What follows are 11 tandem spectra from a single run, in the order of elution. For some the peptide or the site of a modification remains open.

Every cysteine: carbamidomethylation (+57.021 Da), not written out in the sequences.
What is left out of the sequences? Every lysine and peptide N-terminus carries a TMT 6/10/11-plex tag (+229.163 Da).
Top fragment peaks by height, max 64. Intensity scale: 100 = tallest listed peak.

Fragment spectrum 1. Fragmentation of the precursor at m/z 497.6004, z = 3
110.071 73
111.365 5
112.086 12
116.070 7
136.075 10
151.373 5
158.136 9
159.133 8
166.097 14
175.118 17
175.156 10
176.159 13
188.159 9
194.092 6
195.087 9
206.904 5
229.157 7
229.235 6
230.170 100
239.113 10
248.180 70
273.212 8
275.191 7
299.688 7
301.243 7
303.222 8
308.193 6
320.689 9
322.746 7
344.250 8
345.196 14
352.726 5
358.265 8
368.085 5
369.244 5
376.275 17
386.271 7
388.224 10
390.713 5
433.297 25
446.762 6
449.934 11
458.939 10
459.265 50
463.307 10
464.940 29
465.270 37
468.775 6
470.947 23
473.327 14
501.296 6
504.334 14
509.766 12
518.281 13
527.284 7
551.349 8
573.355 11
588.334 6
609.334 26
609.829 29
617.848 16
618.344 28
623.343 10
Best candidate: RDRYS[+79.9663]AGK (0.55); alternatively RDRY[+79.9663]SAGK (0.05)
Too few site-determining ions to place the modification firmly.
Neutral mass: 1489.779 Da
Explained peaks for the leading candidate:
376.275,y1
433.297,y2
504.334,y3
386.271,b1
501.296,b2
358.265,y1-H2O
573.355,y4-H3PO4
446.762,y6-H3PO4 2+
320.689,b3-NH3 2+
464.940,p-H3PO4 3+
112.086,imm(R-NH3)
136.075,imm(Y)
230.170,cleaved tag
465.270,p-H3PO4 3+ 13C

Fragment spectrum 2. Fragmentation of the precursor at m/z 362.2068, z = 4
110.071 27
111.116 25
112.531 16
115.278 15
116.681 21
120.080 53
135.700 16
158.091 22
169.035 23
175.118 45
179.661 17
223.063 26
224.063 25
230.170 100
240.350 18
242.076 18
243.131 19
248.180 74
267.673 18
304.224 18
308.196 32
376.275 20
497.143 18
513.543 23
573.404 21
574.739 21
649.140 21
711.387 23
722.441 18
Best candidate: no reliable match
Neutral mass: 1444.798 Da

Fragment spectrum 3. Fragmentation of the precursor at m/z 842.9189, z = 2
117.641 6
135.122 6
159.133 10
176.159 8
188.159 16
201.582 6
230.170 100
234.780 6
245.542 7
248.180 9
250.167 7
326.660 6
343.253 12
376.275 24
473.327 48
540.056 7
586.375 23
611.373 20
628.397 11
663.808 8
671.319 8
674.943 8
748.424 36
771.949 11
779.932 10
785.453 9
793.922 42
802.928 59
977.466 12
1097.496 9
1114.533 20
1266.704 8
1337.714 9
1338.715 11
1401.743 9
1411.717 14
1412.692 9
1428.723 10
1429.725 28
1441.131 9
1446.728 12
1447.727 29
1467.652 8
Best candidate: IERPCCS[+79.9663]PK (0.65)
Neutral mass: 1683.823 Da
Explained peaks:
376.275,y1
473.327,y2
343.253,b1
628.397,b3
611.373,b3-NH3
1114.533,b7-H3PO4
793.922,p-H3PO4 2+
230.170,cleaved tag

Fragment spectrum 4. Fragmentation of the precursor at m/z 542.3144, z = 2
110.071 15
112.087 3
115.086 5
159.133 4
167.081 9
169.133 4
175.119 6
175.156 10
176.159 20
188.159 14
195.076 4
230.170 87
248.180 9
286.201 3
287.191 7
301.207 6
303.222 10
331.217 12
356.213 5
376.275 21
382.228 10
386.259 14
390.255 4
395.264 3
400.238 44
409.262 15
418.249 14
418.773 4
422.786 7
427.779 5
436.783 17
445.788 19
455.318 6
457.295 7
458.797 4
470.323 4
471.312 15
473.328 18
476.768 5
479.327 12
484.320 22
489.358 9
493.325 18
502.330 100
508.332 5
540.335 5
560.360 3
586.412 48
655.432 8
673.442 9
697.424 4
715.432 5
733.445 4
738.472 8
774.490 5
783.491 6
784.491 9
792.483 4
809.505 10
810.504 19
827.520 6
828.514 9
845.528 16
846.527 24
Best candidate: no reliable match
Neutral mass: 1082.614 Da

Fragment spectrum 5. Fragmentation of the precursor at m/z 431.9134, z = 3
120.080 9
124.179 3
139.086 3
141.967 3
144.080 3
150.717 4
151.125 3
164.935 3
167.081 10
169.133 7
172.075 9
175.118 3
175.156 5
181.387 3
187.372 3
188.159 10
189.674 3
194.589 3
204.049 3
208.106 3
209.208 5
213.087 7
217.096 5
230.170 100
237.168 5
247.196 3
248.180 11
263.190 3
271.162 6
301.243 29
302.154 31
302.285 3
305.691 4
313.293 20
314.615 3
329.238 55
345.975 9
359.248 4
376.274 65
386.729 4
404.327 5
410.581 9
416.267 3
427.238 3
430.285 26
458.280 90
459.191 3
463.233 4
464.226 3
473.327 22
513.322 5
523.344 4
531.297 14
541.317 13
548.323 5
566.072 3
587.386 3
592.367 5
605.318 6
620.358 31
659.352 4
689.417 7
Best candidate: not identified
Neutral mass: 1292.718 Da

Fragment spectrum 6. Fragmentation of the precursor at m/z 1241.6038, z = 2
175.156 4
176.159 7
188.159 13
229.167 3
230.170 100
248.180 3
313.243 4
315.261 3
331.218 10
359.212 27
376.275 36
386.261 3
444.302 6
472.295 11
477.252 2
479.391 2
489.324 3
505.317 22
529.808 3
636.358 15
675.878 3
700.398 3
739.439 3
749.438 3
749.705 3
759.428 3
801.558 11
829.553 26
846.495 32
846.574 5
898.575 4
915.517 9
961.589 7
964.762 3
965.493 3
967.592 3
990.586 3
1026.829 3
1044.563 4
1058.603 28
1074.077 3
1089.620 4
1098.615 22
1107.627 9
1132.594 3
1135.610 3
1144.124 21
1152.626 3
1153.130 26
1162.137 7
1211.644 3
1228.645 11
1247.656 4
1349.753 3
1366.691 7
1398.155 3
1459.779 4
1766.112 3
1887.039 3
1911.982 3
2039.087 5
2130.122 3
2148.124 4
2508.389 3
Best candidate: EIKCS[+79.9663]PSES[+79.9663]PLMEK (0.98)
Mods: phosphorylation on S5 and phosphorylation on S9
Chemical formula: C92[13C]12H177N20[15N]3O37P2S2
Monoisotopic mass: 2481.1906 Da
Neutral mass: 2481.193 Da
Explained peaks:
376.275,y1
505.317,y2
636.358,y3
749.438,y4
846.495,y5
359.212,b1
472.295,b2
829.553,b3
915.517,y6-H3PO4
1044.563,y7-H3PO4
1228.645,y9-H3PO4
1058.603,b5-H3PO4
331.218,a1
444.302,a2
801.558,a3
230.170,cleaved tag

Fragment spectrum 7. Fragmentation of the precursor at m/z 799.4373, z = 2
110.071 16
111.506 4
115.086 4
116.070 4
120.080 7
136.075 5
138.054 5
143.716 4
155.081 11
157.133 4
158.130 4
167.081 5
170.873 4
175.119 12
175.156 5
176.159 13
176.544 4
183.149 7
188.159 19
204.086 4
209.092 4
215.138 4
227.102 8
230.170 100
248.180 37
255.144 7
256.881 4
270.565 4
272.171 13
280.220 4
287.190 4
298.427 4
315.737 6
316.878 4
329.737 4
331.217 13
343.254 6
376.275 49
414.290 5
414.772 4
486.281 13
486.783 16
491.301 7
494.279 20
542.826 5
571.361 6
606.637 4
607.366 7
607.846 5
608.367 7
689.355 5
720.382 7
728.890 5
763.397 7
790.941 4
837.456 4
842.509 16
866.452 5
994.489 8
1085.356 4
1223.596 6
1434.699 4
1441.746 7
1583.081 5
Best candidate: TYLEEELDK (0.70)
Neutral mass: 1596.860 Da
Explained peaks:
376.275,y1
491.301,y2
331.217,b1
494.279,b2
607.366,b3
994.489,b6
136.075,imm(Y)
230.170,cleaved tag

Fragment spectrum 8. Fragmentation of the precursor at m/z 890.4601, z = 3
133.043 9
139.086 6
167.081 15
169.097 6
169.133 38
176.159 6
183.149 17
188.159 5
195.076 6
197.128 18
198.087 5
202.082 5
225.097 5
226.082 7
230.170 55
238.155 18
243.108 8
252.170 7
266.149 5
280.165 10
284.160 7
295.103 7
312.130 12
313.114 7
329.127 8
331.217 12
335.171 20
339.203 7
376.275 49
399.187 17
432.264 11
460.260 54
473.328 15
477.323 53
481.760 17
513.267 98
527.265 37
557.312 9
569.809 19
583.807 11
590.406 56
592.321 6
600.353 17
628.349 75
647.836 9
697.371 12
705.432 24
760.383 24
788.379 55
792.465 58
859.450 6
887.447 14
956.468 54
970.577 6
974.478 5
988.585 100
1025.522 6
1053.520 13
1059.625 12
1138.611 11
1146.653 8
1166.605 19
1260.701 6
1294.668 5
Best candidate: none found
Neutral mass: 2668.358 Da

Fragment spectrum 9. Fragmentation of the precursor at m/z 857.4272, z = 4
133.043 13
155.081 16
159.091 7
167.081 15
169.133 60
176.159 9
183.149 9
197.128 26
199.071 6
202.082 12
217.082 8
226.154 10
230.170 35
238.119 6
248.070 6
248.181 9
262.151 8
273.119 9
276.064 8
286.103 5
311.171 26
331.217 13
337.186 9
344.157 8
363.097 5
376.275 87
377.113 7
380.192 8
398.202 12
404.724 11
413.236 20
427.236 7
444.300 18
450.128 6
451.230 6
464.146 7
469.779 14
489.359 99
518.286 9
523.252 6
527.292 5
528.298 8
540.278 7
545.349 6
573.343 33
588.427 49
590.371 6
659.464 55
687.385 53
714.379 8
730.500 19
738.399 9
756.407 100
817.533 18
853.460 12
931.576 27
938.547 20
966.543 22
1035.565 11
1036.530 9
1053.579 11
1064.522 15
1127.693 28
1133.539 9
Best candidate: TLENS[+79.9663]PISSCDTSDTEGPVPVNSAAVLK (0.99)
Mods: phosphorylation on S5
Chemical formula: C136[13C]8H239N34[15N]2O55PS
Monoisotopic mass: 3425.6679 Da
Neutral mass: 3425.680 Da
Explained peaks:
376.275,y1
489.359,y2
588.427,y3
659.464,y4
730.500,y5
817.533,y6
931.576,y7
1127.693,y9
331.217,b1
444.300,b2
573.343,b3
687.385,b4
1064.522,b7
756.407,b5-H3PO4
853.460,b6-H3PO4
966.543,b7-H3PO4
1053.579,b8-H3PO4
1133.539,b8-H2O
545.349,a3
1036.530,a7
155.081,internal-GP
169.133,internal-PV-CO
197.128,internal-PV
199.071,internal-DT-H2O
202.082,internal-NS
217.082,internal-DT
248.070,internal-SC
273.119,internal-NSA
276.064,internal-CD
311.171,internal-PVN
344.157,internal-NSAA
363.097,internal-SCD
377.113,internal-CDT
398.202,internal-PVNS
450.128,internal-SSCD
464.146,internal-SCDT
540.278,internal-PVNSAA
133.043,imm(C(cam))
230.170,cleaved tag

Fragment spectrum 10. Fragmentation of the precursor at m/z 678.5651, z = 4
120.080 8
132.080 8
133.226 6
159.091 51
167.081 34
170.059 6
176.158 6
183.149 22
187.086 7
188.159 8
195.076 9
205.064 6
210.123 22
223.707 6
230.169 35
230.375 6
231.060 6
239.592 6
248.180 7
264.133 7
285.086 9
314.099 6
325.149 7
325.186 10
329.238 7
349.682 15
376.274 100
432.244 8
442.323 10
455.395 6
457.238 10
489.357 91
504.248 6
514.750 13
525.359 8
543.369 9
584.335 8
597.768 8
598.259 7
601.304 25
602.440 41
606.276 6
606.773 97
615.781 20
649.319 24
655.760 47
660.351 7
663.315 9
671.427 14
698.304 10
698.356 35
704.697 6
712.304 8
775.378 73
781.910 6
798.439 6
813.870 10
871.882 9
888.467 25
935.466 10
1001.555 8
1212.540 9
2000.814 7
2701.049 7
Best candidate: no confident match
Neutral mass: 2710.231 Da

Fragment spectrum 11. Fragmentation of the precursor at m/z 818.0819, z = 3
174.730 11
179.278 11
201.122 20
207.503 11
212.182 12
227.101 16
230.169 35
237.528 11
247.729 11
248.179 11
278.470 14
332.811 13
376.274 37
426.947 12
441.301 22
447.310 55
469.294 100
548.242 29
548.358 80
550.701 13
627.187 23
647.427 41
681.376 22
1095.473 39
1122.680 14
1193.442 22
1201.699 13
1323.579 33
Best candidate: no peptide assigned
Neutral mass: 2451.224 Da

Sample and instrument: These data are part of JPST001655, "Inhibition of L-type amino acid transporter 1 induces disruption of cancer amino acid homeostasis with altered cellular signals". Sample from Homo sapiens. Recorded for this sample: material: biliary tract cancer cells; strain: KKU-100; time: 30 min; extract: Fe(III)-IMAC phosphopeptide enrichment. Enzyme: trypsin. Measured on Q Exactive.